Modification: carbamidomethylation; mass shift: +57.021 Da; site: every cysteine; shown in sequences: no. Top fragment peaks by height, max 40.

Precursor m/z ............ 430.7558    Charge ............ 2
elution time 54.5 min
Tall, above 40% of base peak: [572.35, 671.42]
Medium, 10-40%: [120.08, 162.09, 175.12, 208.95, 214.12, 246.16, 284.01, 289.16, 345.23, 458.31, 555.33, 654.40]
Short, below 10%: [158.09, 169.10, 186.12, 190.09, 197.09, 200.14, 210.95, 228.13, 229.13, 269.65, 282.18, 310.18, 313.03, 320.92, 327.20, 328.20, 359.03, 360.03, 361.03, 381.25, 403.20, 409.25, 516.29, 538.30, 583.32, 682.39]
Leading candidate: [Acetyl]-FVNLVAR - high, 99%
Modifications: acetylation on the N-terminus; Monoisotopic mass: 859.4916 Da; Precursor error: +6.3 ppm; From protein: Sorting nexin-8 (SNX8, Q9Y5X2); Location: 155-161; Protein's organism: Homo sapiens; Neutral mass: 859.497 Da; Residues whose order the peaks leave open: none
What each peak is:
120.08  imm F
158.09  y1-NH3
162.09  a1
175.12  y1
186.12  internal VN-CO
190.09  b1
200.14  internal NL-CO
214.12  internal VN
228.13  internal NL
229.13  y2-NH3
246.16  y2
289.16  b2
327.20  internal VNL
328.20  y3-NH3
345.23  y3
403.20  b3
458.31  y4
516.29  b4
555.33  y5-NH3
572.35  y5
654.40  y6-NH3
671.42  y6

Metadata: In terms of species, the sample is from Homo sapiens. Digest: trypsin. Method used for fragmentation: HCD.